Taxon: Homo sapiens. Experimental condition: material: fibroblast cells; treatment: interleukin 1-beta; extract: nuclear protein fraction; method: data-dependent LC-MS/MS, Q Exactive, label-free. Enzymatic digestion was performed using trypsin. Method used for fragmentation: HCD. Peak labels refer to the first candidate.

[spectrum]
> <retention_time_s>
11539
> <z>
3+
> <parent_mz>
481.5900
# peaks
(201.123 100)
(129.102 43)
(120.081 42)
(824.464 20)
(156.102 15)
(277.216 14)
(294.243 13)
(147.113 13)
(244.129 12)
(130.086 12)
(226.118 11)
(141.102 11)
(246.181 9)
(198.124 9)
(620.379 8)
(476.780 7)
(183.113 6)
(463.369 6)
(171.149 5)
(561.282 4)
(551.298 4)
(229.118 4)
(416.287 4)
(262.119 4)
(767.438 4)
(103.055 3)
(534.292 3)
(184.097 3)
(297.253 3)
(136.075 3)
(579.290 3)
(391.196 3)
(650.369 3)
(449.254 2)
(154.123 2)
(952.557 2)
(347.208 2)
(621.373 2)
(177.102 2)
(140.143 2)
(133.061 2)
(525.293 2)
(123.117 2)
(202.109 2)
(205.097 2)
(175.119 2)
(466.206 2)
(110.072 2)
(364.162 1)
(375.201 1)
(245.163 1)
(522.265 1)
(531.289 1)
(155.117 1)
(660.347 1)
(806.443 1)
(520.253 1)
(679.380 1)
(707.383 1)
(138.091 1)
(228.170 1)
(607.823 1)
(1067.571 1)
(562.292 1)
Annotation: 147.113 y(1) | 246.181 y(2) | 416.287 y(4) | 620.379 y(6) | 767.438 y(7) | 824.464 y(8) | 952.557 y(9) | 476.780 y(9) 2+ | 1067.571 y(10) | 534.292 y(10) 2+ | 607.823 y(11) 2+ | 229.118 b(2) | 129.102 y(1)-H2O | 130.086 y(1)-NH3 | 228.170 y(2)-H2O | 201.123 a(2) | 177.102 internal-GF-CO | 205.097 internal-GF | 244.129 internal-N[+0.9840]K | 262.119 internal-GFG | 375.201 internal-GFGL | 391.196 internal-FN[+0.9840]K | 120.081 F immonium
Best match: DIFN[+0.9840]KGFGFGLVK [0.90]
Mods: deamidation on N4 | Chemical formula: C70H103N15O18 | Mass error: -8.6 ppm | Bond coverage: 9 of 12 | From protein: Non-selective voltage-gated ion channel VDAC2 (VDAC2, P45880) | Residues: 27-39 | Taxon: Homo sapiens